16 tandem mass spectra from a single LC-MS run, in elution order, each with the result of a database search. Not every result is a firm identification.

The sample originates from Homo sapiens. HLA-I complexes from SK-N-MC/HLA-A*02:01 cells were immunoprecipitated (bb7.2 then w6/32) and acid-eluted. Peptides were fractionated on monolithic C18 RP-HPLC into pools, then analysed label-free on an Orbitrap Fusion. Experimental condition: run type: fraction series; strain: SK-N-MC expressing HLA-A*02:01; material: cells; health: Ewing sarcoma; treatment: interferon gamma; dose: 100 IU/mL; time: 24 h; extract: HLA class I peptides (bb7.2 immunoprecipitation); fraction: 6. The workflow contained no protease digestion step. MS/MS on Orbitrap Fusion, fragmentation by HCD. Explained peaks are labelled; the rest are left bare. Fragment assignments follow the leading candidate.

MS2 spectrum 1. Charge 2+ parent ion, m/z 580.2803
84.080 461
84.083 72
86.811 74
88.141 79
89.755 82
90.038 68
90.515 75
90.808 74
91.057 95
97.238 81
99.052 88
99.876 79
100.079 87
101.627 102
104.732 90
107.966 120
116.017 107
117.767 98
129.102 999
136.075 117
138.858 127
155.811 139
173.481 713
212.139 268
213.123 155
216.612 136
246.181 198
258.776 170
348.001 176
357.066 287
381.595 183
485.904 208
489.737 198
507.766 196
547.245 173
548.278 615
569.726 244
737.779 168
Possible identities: unknown

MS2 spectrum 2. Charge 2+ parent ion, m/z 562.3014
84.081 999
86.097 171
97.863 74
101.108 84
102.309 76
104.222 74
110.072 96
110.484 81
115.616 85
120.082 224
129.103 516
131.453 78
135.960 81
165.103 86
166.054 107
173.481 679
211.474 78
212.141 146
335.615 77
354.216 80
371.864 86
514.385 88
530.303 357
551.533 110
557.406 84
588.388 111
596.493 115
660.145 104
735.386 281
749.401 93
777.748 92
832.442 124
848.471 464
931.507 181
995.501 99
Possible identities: no confident match

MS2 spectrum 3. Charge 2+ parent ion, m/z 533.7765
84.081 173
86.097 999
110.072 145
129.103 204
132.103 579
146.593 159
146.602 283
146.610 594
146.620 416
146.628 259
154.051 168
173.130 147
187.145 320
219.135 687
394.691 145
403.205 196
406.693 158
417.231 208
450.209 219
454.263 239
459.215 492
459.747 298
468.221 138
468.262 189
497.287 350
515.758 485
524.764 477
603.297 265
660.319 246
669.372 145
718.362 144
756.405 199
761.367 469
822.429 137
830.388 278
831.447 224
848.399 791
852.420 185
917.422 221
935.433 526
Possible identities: none found

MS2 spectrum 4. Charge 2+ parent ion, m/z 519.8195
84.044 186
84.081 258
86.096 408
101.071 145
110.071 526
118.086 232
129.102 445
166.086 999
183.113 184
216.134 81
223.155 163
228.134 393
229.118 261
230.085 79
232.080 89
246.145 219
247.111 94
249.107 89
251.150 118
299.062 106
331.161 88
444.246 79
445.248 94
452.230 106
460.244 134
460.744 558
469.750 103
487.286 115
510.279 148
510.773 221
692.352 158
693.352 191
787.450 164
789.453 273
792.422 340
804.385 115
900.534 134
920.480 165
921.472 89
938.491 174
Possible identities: unidentified

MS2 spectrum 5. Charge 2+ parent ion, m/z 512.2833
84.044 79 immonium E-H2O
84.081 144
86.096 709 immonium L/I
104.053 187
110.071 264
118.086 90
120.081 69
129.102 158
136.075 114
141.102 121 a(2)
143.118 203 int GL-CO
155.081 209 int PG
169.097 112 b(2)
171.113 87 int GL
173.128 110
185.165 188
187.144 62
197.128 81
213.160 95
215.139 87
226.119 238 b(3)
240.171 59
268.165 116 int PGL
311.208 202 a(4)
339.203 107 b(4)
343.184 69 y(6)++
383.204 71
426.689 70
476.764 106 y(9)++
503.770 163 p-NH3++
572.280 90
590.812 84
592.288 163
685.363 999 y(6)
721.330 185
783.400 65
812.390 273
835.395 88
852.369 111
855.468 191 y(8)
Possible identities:
- APGLPNGREL (prob. 0.85)
Modifications: none
Formula: C44H74N14O14
Precursor mass error: +1.1 ppm

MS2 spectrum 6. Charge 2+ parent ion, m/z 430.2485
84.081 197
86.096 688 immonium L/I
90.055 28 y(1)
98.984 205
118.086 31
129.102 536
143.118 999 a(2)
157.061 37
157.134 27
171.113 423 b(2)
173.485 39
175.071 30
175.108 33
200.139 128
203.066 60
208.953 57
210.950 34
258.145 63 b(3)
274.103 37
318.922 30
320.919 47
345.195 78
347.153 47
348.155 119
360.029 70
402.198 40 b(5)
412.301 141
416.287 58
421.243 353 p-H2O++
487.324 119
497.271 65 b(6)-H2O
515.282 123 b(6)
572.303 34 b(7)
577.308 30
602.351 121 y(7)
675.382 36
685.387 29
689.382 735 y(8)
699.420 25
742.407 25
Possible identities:
- GISGSIGVVA (prob. 0.90)
Modifications: none
Formula: C37H66N10O13
Precursor mass error: +1.6 ppm

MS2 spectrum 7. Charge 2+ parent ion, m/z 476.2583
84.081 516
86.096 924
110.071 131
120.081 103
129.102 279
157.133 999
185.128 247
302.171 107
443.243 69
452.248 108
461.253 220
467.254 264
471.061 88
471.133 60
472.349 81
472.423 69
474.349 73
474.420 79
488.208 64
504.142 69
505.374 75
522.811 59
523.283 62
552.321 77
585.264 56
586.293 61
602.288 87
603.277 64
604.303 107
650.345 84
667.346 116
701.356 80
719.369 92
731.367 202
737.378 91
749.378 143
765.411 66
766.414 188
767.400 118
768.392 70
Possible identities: none found

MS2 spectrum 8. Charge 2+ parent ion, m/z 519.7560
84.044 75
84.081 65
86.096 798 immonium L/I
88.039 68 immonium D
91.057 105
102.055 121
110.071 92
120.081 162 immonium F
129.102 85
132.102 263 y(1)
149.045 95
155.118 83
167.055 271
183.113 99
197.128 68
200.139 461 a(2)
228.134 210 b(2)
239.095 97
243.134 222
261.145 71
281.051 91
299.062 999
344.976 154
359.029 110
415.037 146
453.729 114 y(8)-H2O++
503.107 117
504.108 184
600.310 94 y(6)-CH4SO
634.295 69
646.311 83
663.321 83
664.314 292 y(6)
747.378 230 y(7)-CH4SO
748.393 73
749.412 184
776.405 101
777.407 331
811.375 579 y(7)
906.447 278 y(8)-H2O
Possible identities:
- NLFGRGM[Oxidation]DI (prob. 0.65)

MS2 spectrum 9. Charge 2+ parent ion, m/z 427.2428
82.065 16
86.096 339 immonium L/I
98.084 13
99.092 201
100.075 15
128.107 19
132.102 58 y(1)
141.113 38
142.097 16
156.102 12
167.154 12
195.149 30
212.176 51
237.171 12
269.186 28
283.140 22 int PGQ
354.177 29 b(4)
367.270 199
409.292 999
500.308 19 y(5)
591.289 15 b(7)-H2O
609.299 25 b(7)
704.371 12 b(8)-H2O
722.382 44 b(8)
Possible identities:
- APGQPGTIL (prob. 0.85)
Modifications: none
Formula: C38H64N10O12
Precursor mass error: +0.6 ppm

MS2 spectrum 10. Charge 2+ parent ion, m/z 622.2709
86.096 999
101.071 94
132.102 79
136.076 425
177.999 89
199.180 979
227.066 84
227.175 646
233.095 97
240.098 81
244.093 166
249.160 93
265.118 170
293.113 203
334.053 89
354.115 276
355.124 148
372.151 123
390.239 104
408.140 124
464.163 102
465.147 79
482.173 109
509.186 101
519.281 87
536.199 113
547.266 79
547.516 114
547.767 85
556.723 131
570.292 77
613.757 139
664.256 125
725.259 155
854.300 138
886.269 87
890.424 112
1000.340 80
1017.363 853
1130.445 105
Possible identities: no reliable match

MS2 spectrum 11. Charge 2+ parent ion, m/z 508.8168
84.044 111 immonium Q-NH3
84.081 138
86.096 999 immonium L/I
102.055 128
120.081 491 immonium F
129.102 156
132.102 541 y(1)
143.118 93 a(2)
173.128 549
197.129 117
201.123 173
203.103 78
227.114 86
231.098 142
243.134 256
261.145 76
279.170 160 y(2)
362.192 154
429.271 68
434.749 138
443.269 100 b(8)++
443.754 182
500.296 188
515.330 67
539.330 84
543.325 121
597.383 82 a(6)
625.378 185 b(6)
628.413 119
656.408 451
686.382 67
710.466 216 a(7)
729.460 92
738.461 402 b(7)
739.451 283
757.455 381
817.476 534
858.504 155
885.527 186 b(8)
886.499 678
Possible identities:
- AVLRGQIFI (prob. 0.55)

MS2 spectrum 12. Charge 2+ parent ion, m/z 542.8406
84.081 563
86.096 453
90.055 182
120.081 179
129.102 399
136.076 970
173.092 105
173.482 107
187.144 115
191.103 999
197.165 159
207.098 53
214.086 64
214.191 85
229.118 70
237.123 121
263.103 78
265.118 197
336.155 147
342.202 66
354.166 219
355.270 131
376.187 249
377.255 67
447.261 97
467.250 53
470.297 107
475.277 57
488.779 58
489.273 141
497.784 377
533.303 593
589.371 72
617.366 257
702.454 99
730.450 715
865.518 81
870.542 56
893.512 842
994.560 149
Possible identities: unknown
Part of the spectrum fits: KIIDFIYTA/2 at m/z 542.31, with y(1) = 90.055; y(2) = 191.103; y(3) = 354.166; b(3) = 355.270; y(4) = 467.250; b(4) = 470.297; b(5) = 617.366; b(6) = 730.450; b(7) = 893.512; b(8) = 994.560

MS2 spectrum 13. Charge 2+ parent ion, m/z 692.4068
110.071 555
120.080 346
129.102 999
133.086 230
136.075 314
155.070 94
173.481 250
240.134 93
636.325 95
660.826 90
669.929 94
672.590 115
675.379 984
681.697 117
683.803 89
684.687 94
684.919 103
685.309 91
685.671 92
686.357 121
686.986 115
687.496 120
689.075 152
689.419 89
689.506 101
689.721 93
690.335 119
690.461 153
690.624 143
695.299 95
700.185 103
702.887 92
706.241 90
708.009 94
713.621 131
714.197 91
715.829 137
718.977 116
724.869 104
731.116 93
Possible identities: no reliable match

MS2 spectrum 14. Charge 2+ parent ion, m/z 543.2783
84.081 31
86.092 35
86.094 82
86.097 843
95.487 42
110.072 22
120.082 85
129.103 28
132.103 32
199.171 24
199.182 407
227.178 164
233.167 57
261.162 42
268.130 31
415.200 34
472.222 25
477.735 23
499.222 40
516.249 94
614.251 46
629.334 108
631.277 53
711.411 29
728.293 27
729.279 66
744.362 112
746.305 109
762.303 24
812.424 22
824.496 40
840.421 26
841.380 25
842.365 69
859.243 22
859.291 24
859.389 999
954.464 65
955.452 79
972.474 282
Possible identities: no confident match

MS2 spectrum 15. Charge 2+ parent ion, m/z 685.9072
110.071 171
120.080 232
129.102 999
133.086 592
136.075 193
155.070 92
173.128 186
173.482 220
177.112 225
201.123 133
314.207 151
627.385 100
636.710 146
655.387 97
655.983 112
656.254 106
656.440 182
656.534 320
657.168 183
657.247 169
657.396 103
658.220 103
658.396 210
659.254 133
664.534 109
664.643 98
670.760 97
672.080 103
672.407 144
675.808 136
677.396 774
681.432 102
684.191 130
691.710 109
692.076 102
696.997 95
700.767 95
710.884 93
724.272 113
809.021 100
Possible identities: unassigned

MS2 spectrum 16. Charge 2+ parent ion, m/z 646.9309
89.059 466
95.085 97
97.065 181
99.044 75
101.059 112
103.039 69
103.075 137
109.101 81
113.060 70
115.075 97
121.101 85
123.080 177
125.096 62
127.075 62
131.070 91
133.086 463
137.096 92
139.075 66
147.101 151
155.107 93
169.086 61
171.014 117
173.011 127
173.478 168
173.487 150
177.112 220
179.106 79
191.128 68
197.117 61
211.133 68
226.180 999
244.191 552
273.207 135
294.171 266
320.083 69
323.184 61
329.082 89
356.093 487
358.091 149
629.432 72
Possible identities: no peptide assigned